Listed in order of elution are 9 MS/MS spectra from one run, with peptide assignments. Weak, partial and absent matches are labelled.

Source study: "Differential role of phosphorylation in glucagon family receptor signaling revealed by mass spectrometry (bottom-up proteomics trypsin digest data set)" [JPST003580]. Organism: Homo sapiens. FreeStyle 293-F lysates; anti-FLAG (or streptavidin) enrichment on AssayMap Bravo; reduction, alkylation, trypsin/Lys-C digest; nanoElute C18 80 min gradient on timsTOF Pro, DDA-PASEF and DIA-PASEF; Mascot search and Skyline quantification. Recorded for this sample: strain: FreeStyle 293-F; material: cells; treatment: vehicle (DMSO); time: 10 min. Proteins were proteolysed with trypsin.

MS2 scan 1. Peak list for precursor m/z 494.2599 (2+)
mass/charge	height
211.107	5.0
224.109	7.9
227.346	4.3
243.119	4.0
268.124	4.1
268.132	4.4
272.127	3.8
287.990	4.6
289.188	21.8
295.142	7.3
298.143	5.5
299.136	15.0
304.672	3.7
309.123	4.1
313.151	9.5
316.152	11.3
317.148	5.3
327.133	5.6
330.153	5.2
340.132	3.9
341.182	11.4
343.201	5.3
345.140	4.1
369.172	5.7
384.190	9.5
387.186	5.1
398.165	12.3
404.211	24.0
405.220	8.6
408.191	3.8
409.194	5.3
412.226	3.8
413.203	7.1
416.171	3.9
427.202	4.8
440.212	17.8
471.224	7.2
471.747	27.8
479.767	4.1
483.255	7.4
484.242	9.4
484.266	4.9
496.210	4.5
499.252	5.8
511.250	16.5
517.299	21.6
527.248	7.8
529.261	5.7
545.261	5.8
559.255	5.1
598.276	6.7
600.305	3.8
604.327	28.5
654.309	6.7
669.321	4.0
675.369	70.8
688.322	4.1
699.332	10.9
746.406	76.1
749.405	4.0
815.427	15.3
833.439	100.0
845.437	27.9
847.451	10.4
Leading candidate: no reliable match

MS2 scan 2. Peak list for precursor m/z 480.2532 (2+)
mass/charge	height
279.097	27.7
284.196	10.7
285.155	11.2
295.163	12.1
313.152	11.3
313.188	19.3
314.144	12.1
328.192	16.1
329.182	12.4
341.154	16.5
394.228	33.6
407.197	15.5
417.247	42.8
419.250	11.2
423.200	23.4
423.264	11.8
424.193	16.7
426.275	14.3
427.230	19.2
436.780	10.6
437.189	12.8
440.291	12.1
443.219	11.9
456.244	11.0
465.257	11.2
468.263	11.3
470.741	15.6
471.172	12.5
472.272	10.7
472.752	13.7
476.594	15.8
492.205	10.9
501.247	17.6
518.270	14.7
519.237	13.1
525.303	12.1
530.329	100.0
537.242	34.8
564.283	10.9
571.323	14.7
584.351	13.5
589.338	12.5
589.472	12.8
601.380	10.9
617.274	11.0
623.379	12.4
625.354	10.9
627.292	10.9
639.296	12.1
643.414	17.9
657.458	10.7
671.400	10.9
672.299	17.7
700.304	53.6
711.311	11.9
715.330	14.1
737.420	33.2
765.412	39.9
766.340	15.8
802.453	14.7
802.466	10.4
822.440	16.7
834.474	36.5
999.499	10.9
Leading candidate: (cam)-HVENYLK
Estimated confidence: 40%
Alternative assignments: H(cam)VENYLK - 10%
Same sequence; the site is what is uncertain.
Explained peaks for the leading candidate:
| m/z | ion |
|---|---|
| 423.264 | y3+ +YLK |
| 765.412 | y6+ +VEN |
| 423.200 | b3+ +(cam)-HVE |
| 537.242 | b4+ +N |
| 700.304 | b5+ +Y |
| 407.197 | b6++ +L |
| 519.237 | b4-H2O+ |

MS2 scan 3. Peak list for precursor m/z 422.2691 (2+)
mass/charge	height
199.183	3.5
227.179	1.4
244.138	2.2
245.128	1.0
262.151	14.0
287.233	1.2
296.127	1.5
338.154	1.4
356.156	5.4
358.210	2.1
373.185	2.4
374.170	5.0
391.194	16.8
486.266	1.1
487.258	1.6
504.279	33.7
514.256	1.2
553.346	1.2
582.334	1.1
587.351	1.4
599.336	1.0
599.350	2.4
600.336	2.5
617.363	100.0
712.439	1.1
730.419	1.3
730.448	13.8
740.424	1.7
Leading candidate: unassigned

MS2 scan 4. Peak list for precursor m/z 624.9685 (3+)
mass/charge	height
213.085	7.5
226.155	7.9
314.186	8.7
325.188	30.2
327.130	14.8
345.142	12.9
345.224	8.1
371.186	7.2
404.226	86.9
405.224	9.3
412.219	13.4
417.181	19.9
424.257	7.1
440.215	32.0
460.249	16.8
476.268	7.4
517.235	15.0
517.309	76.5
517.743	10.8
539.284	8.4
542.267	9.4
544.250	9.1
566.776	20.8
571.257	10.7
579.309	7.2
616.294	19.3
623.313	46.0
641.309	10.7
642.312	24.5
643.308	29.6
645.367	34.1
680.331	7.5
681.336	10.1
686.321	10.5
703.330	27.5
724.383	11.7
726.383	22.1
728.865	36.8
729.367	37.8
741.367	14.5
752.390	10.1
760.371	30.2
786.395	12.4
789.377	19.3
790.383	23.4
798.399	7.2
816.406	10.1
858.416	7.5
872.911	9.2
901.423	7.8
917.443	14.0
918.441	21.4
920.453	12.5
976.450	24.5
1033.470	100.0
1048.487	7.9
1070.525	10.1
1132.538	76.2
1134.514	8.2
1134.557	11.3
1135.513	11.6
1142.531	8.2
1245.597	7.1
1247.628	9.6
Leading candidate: (cam)-IMDPNIVGSEHYDVAR
Estimated confidence: 65%
Explained peaks:
| m/z | ion |
|---|---|
| 345.224 | y3+ +VAR |
| 460.249 | y4+ +D |
| 623.313 | y5+ +Y |
| 760.371 | y6+ +H |
| 976.450 | y8+ +SE |
| 1033.470 | y9+ +G |
| 517.235 | y9++ |
| 1132.538 | y10+ +V |
| 566.776 | y10++ |
| 680.331 | y12++ +NI |
| 728.865 | y13++ +P |
| 417.181 | b3+ +(cam)-IMD |
| 741.367 | b6+ +PNI |
| 325.188 | int. PNI |
| 327.130 | int. DPN |
| 424.257 | int. PNIV |
| 440.215 | int. DPNI |
| 729.367 | y13++ iso1 |

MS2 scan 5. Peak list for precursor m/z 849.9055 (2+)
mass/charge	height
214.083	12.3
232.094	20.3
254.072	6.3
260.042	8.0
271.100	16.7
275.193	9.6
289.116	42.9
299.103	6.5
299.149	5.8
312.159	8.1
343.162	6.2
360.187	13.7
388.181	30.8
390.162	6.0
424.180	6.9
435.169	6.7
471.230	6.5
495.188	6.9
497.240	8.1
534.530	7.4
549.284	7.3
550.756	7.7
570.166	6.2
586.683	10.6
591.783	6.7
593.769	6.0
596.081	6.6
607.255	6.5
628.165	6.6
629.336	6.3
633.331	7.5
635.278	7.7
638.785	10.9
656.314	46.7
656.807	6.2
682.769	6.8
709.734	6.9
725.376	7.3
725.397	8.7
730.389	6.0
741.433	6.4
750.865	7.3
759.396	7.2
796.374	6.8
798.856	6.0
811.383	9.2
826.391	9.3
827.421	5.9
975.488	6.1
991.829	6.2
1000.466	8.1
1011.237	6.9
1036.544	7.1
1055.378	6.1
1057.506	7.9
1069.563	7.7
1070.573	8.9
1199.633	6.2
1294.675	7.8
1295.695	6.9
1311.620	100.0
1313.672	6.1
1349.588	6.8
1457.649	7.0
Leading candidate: (cam)-SSGVPVDGFYTEEVR
Estimated confidence: 40%
Explained peaks:
| m/z | ion |
|---|---|
| 633.331 | y5+ |
| 796.374 | y6+ +Y |
| 1000.466 | y8+ +GF |
| 1311.620 | y11+ +PVD |
| 656.314 | y11++ |
| 232.094 | b2+ +(cam)-SS |
| 289.116 | b3+ +G |
| 388.181 | b4+ +V |
| 214.083 | b2-H2O+ |
| 271.100 | b3-H2O+ |
| 360.187 | a4+ |

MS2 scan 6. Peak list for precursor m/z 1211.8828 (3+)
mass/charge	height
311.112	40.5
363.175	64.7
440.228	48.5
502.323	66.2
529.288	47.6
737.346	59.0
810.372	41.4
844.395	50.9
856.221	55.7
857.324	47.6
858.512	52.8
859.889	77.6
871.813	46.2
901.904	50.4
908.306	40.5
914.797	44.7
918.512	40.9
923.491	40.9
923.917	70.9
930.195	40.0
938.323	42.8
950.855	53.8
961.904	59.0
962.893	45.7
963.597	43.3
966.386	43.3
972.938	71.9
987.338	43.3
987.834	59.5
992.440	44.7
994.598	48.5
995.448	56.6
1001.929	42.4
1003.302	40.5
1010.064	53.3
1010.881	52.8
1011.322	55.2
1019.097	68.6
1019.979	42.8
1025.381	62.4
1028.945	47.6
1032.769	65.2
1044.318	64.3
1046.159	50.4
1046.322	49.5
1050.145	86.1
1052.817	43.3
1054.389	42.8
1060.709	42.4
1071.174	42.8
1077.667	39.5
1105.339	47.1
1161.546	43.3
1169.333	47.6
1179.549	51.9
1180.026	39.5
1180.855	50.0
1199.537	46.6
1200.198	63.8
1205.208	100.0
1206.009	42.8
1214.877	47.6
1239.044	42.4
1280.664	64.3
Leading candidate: RPQFSPTGDC(cam)QAEAAAAAN(deam)GTGGEEDDGPAAELLEK via the M+2 peak
Estimated confidence: 35%
Alternative assignments: RPQFSPTGDC(cam)QAEAAAAANGTGGEEDDGPAAELLEK via the M+3 peak - 20%
Deamidation and a 13C precursor both add about 1 Da.
Explained peaks for the leading candidate:
| m/z | ion |
|---|---|
| 502.323 | y4+ |
| 901.904 | y18++ |
| 1179.549 | y25++ |
| 529.288 | b4+ |
| 844.395 | b16++ |
| 972.938 | b19++ +AAN(deam) |
| 992.440 | b20-H2O++ |
| 1205.208 | prec-H2O+++ |

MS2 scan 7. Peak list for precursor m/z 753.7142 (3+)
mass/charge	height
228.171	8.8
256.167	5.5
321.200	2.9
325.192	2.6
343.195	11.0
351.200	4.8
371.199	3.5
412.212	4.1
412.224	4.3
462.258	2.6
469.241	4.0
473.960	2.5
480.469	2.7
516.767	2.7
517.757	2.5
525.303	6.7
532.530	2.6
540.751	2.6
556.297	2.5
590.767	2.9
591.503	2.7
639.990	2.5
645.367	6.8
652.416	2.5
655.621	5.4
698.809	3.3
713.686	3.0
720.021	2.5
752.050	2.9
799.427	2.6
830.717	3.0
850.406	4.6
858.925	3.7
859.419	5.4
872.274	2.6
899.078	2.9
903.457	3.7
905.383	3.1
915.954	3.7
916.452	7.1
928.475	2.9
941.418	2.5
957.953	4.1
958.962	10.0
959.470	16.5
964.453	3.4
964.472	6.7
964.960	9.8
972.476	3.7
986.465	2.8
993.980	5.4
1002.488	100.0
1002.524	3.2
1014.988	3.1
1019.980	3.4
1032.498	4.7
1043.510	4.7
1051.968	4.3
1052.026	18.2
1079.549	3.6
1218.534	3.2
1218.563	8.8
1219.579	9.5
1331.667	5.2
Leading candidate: (cam)-VVSSLQQEIWEEEDLNRK
Estimated confidence: 85%
Mass error: +1.3 ppm
Backbone bonds with an ion: 10 of 17
Protein match: Nestin (NES, P48681)
Residues: 515-532
Taxon: Homo sapiens
Explained peaks:
| m/z | ion |
|---|---|
| 645.367 | y5+ |
| 903.457 | y7+ +EE |
| 1032.498 | y8+ +E |
| 1218.563 | y9+ +W |
| 1331.667 | y10+ +I |
| 858.925 | y13++ +QQE |
| 958.962 | y15++ +SL |
| 1002.488 | y16++ +S |
| 1052.026 | y17++ +V |
| 256.167 | b2+ +(cam)-VV |
| 343.195 | b3+ +S |
| 799.427 | b7+ |
| 928.475 | b8+ +E |
| 850.406 | y13-NH3++ |
| 993.980 | y16-NH3++ |
| 1043.510 | y17-NH3++ |
| 325.192 | b3-H2O+ |
| 412.224 | b4-H2O+ |
| 525.303 | b5-H2O+ |
| 228.171 | a2+ |
| 859.419 | y13++ iso1 |
| 959.470 | y15++ iso1 |

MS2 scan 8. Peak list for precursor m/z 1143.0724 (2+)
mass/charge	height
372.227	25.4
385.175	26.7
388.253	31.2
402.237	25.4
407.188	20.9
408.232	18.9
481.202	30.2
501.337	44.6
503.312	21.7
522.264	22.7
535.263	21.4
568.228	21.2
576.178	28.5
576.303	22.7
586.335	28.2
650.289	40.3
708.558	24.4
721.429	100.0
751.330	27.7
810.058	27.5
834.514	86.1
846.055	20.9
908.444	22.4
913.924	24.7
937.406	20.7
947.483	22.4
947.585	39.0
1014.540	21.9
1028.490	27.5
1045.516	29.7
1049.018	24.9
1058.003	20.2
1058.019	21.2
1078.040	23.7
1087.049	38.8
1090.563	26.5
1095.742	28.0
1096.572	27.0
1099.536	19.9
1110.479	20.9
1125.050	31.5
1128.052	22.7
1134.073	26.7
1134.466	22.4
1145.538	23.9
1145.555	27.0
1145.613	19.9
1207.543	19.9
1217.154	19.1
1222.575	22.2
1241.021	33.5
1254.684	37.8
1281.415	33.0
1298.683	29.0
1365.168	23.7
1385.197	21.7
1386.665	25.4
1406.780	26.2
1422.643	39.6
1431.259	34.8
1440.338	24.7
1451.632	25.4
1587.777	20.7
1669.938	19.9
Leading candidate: STAFGADTEGSQWIIGYLLQK
Estimated confidence: 99%
Mass error: -3.2 ppm
Backbone bonds with an ion: 10 of 20
Protein match: Exportin-4 (XPO4, Q9C0E2)
Residues: 665-685
Taxon: Homo sapiens
Specificity: one end was not made by the enzyme
Explained peaks:
| m/z | ion |
|---|---|
| 388.253 | y3+ +LQK |
| 501.337 | y4+ +L |
| 721.429 | y6+ +GY |
| 834.514 | y7+ +I |
| 947.585 | y8+ +I |
| 1049.018 | y19++ |
| 407.188 | b4+ |
| 650.289 | b7+ +GAD |
| 751.330 | b8+ +T |
| 937.406 | b10+ +EG |
| 1451.632 | b14+ |
| 1090.563 | y20-H2O++ |
| 1134.466 | b12-H2O+ |
| 1134.073 | prec-H2O++ |

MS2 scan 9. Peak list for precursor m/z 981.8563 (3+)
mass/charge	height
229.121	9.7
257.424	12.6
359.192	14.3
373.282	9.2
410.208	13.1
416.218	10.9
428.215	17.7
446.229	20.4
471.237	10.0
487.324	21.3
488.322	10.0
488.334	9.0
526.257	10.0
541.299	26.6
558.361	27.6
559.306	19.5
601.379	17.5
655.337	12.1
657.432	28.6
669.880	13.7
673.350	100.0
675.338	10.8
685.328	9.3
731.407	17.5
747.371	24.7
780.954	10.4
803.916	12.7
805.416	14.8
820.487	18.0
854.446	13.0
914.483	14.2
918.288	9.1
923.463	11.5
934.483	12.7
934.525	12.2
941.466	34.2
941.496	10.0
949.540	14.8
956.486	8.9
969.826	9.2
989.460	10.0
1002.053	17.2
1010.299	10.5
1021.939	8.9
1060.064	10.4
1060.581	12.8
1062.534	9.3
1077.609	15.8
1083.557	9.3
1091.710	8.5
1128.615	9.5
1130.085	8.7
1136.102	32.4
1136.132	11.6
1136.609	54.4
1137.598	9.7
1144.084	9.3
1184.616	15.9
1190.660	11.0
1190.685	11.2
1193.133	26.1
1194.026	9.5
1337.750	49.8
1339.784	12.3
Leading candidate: (cam)-ISTSLNPGNPVNNQIFLQEYVANLLK
Estimated confidence: 70%
Explained peaks:
| m/z | ion |
|---|---|
| 373.282 | y3+ +LLK |
| 487.324 | y4+ +N |
| 558.361 | y5+ +A |
| 657.432 | y6+ +V |
| 820.487 | y7+ +Y |
| 949.540 | y8+ +E |
| 1077.609 | y9+ +Q |
| 1190.685 | y10+ +L |
| 1337.750 | y11+ +F |
| 1002.053 | y17++ |
| 1136.102 | y20++ +PGN |
| 1193.133 | y21++ +N |
| 359.192 | b3+ +(cam)-IST |
| 446.229 | b4+ +S |
| 559.306 | b5+ +L |
| 673.350 | b6+ +N |
| 941.466 | b9+ +PGN |
| 1137.598 | b11+ +PV |
| 1060.581 | y9-NH3+ |
| 780.954 | y13-H2O++ |
| 1184.616 | y21-NH3++ |
| 428.215 | b4-H2O+ |
| 541.299 | b5-H2O+ |
| 655.337 | b6-H2O+ |
| 923.463 | b9-H2O+ |
| 416.218 | int. TSLN |
| 1136.609 | y20++ iso1 |